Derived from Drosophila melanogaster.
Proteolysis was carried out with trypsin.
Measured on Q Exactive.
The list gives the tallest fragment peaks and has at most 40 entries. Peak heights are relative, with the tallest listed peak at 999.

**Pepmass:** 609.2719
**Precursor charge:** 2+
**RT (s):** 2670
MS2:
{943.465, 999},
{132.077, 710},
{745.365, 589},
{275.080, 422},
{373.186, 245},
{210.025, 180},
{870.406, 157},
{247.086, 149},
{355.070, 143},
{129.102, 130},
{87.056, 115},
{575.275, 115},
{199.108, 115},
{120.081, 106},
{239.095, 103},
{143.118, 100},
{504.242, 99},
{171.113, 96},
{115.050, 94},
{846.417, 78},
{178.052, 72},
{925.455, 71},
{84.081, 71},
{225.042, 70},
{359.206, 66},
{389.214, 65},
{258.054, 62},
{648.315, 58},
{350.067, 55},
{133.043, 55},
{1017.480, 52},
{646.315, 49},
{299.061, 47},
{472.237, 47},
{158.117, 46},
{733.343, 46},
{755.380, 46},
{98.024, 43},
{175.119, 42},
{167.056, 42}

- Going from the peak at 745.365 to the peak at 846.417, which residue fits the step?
  Between the peaks lies a gap of 101.052, matching threonine (T), for which the residue mass is 101.048.

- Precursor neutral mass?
  1216.529 Da, obtained as 2 × (m/z − 1.00728).

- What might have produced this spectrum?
  NC(+57.02)PTPGTMPSR
Confidence in the match: 0.99

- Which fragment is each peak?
  m/z 87.056: a1
m/z 133.043: imm(C(cam))
m/z 171.113: int. PT-CO
m/z 175.119: y1
m/z 199.108: int. PT
m/z 247.086: a2
m/z 258.054: b2-NH3
m/z 275.080: b2
m/z 359.206: y3
m/z 373.186: y7(2+)
m/z 472.237: y9(2+)
m/z 648.315: y6
m/z 745.365: y7
m/z 846.417: y8
m/z 925.455: y9-H2O
m/z 943.465: y9